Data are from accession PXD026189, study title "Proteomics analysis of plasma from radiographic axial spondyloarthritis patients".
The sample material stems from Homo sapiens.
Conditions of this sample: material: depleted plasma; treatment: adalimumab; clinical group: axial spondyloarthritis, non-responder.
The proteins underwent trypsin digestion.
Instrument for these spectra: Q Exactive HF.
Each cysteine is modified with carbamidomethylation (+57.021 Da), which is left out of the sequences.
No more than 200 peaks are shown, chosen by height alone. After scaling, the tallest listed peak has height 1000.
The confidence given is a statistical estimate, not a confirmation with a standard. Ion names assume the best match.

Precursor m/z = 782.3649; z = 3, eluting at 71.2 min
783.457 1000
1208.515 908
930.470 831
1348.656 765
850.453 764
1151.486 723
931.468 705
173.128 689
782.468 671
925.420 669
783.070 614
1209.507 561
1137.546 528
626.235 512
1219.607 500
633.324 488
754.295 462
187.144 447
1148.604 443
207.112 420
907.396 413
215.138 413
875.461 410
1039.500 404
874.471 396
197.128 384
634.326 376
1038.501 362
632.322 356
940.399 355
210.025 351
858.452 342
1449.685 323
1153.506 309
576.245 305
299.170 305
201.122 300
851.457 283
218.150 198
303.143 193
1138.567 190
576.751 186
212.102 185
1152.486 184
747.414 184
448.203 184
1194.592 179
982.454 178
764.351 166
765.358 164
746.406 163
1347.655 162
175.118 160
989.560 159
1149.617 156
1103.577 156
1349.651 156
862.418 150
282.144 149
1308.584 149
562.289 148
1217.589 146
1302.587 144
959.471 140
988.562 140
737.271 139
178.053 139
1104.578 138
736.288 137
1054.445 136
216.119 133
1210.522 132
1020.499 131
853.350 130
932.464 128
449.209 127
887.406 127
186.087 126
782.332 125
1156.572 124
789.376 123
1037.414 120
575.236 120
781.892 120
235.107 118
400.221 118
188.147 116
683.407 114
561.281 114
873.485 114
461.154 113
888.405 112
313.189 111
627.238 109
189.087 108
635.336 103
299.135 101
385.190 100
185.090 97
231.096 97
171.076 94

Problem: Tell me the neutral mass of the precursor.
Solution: (m/z − 1.00728) × 3 = 2344.073 Da.

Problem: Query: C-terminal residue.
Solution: It is phenylalanine (F).

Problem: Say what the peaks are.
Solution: y2 +HF (303.143), y4 +CY (626.235), y5 +Q (754.295), y6 +V (853.350), y7 +S (940.399), y8 +N (1054.445), y9 +P (1151.486), y9++ (576.245), y10 +G (1208.515), b2 +FS (235.107), b8 (925.420), b9 +I (1038.501), b11 +VG (1194.592), y5-NH3 (737.271), y8-NH3 (1037.414), b8-H2O (907.396), b9-H2O (1020.499), a2 (207.112), internal PNS (299.135), y9++ isotope (576.751), y4 isotope (627.238), b9 isotope (1039.500), y9 isotope (1152.486)

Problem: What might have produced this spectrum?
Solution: FSCKPGFTIVGPNSVQCYHF
Conf.: firm

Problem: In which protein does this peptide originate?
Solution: Complement factor H (CFH, P08603), residues 595 to 614.

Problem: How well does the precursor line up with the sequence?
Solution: The m/z calculates to 782.3662, so the error is -1.7 ppm.